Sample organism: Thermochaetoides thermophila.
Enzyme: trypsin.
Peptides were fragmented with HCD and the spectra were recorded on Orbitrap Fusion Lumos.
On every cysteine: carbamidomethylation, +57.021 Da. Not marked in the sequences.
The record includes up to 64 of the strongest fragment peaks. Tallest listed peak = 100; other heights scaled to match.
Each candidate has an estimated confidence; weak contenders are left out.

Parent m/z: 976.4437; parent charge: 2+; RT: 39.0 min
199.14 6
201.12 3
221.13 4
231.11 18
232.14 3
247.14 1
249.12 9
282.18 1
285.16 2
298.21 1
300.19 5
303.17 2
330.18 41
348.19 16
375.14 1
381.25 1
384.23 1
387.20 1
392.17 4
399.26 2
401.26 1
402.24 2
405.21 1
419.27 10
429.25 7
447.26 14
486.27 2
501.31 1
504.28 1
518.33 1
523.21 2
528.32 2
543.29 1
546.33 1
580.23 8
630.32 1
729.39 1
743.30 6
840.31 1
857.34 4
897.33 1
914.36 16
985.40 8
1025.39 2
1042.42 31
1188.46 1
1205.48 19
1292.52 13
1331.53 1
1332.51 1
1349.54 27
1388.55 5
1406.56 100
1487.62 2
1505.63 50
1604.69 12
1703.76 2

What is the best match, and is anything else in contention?
FTVVVGGSYGAGNYGMCGR - 99%

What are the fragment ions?
232.14 -> y2, 392.17 -> y3, 523.21 -> y4, 580.23 -> y5, 743.30 -> y6, 857.34 -> y7, 914.36 -> y8, 985.40 -> y9, 1042.42 -> y10, 1205.48 -> y11, 1292.52 -> y12, 1349.54 -> y13, 1406.56 -> y14, 1505.63 -> y15, 1604.69 -> y16, 1703.76 -> y17, 249.12 -> b2, 348.19 -> b3, 447.26 -> b4, 546.33 -> b5, 375.14 -> y3-NH3, 840.31 -> y7-NH3, 897.33 -> y8-NH3, 1025.39 -> y10-NH3, 1188.46 -> y11-NH3, 1331.53 -> y13-H2O, 1332.51 -> y13-NH3, 1388.55 -> y14-H2O, 1487.62 -> y15-H2O, 231.11 -> b2-H2O, 330.18 -> b3-H2O, 429.25 -> b4-H2O, 528.32 -> b5-H2O, 729.39 -> b8-H2O, 221.13 -> a2, 419.27 -> a4, 518.33 -> a5, 199.14 -> internal VV, 201.12 -> internal TV, 282.18 -> internal TVV-H2O, 298.21 -> internal VVV, 300.19 -> internal TVV, 399.26 -> internal TVVV

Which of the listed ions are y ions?
y2, y3, y4, y5, y6, y7, y8, y9, y10, y11, y12, y13, y14, y15, y16 and y17.

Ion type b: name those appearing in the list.
b2, b3, b4 and b5.

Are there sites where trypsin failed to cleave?
Zero.